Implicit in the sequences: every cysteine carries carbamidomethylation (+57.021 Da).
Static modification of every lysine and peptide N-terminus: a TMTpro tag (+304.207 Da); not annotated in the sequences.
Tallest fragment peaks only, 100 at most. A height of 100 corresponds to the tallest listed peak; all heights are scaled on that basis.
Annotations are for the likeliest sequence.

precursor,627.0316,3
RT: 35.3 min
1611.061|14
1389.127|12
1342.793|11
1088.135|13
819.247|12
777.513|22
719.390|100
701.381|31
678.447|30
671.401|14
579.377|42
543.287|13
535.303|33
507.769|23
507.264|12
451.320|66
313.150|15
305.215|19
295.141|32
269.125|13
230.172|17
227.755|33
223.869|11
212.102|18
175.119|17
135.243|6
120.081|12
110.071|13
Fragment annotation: 719.390 b4 | 451.320 y1 | 579.377 y2 | 535.303 b2 | 295.141 int. PNT-H2O | 701.381 b4-H2O | 678.447 y3 | 777.513 y4 | 305.215 tag ion | 212.102 int. PN | 313.150 int. PNT
Ranking:
1. TEPSPNTAVVQK [confident, 99%]
Mass error: +1.2 ppm; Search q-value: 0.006; Protein's organism: Homo sapiens

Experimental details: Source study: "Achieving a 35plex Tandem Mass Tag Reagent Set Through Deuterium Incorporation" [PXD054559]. organism=Homo sapiens. Protein cleavage by trypsin. These are HCD spectra.